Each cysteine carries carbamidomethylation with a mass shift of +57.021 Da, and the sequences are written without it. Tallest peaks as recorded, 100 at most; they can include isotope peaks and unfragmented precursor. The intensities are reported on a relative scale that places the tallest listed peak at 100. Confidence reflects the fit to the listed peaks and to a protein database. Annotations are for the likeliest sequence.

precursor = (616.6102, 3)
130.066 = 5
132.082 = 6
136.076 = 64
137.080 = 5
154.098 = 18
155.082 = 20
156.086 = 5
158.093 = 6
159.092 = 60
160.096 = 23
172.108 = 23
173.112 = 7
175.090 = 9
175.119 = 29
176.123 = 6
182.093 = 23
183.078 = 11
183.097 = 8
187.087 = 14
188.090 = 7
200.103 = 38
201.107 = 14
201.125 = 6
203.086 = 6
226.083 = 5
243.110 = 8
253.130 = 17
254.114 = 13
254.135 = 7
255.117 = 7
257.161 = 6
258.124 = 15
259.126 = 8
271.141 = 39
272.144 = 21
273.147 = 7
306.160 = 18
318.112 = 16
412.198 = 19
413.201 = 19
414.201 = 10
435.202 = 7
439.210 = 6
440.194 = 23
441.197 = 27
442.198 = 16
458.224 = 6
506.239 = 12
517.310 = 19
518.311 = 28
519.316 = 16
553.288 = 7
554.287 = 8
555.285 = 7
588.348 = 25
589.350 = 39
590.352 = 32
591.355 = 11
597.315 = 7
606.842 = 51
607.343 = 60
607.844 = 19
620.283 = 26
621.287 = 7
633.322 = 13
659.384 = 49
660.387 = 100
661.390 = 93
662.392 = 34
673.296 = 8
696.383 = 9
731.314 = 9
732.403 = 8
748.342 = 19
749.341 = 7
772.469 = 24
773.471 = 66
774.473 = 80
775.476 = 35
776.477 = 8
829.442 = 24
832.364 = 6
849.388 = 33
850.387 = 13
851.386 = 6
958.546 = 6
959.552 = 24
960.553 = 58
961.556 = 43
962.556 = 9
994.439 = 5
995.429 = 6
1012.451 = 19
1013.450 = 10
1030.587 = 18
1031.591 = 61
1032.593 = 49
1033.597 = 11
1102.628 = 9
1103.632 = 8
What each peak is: y1 +R 175.12, y2 +M 306.16, y3 +E 435.20, y4 +A 506.24, y5 +N 620.28, y6 +Q 748.34, y7 +T 849.39, y8 +Y 1012.45, b2 +MA 203.09, b3 +D 318.11, b6 +LNQ 673.30, y1-NH3 158.09, y6-NH3 731.31, y7-NH3 832.36, y8-H2O 994.44, y8-NH3 995.43, a2 175.09, immonium Y 136.08, immonium Y isotope 137.08, y1 isotope 176.12, y5 isotope 621.29, y6 isotope 749.34, y7 isotope 850.39, y7 2nd isotope 851.39, y8 isotope 1013.45
Ranked matches:
#1 MADLNQYYTQNAEMR [0.99]
Modifications: none | Theoretical neutral mass: 1846.7978 Da | Mass error: +5.9 ppm | Share of listed intensity explained: 17% | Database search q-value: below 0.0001

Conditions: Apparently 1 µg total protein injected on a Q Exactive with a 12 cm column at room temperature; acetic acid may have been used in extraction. The proteins had been digested by trypsin. MS2 fragmentation method: HCD.